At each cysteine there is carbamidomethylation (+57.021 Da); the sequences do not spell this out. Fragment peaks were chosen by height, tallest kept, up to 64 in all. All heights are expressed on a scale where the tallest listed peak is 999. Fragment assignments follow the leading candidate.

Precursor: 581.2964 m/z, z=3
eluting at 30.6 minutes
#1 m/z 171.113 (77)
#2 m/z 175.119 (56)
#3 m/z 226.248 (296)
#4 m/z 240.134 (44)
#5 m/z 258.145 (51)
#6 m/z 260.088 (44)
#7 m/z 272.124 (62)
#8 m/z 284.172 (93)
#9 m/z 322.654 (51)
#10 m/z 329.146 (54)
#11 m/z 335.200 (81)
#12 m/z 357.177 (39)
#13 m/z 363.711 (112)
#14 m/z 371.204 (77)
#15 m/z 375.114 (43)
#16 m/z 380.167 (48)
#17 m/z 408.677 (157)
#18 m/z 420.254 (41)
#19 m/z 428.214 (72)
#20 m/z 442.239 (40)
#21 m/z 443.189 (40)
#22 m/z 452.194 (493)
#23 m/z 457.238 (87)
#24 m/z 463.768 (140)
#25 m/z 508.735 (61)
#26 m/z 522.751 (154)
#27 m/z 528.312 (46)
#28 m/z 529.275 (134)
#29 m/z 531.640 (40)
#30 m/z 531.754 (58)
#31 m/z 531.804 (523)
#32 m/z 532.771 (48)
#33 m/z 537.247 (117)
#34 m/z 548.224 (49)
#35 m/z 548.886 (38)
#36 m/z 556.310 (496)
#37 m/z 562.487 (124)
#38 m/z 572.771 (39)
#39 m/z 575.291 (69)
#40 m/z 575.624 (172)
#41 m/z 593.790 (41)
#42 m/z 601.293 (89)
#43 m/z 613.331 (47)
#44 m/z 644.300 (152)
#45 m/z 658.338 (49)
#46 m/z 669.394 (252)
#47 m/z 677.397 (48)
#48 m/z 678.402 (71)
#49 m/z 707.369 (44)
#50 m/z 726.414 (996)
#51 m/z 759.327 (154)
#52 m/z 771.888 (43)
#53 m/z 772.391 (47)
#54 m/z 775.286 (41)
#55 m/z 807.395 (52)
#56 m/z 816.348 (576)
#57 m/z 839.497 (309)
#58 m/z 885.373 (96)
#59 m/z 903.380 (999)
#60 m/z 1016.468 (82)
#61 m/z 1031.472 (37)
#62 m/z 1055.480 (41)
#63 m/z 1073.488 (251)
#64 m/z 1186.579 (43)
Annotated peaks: 284.172 [y2+ +HK] | 371.204 [y3+ +S] | 442.239 [y4+ +A] | 529.275 [y5+ +S] | 644.300 [y6+ +D] | 322.654 [y6++] | 759.327 [y7+ +D] | 380.167 [y7++] | 816.348 [y8+ +G] | 408.677 [y8++] | 903.380 [y9+ +S] | 452.194 [y9++] | 1016.468 [y10+ +I] | 508.735 [y10++] | 1073.488 [y11+ +G] | 537.247 [y11++] | 1186.579 [y12+ +I] | 593.790 [y12++] | 807.395 [y17++] | 457.238 [b5+] | 556.310 [b6+ +V] | 669.394 [b7+ +I] | 335.200 [b7++] | 726.414 [b8+ +G] | 363.711 [b8++] | 839.497 [b9+ +I] | 420.254 [b9++] | 463.768 [b10++ +S] | 885.373 [y9-H2O+] | 443.189 [y9-H2O++] | 1055.480 [y11-H2O+] | 240.134 [b3-NH3+] | 528.312 [a6+] | 575.291 [precursor-H2O+++] | 575.624 [precursor-NH3+++] | 171.113 [internal IG] | 258.145 [internal GIS] | 260.088 [internal SGD] | 329.146 [internal AGAE] | 357.177 [internal GAEV] | 375.114 [internal SGDD]
Call: KAGAEVIGISGDDSASHK (0.99)
Intensity explained: 77%
Backbone bonds with an ion: 13 of 17
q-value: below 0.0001
Neutral mass: 1740.867 Da

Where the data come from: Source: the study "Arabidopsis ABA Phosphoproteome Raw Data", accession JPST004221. Species sampled: Arabidopsis thaliana. Sample details: strain: Col-0; genotype: wild type; material: shoot; treatment: abscisic acid (ABA); dose: 50 µM; time: 90 min; extract: phosphopeptide enrichment (HAMMOC). Cleaved with trypsin. Mass spectrometer Q Exactive, fragmentation HCD.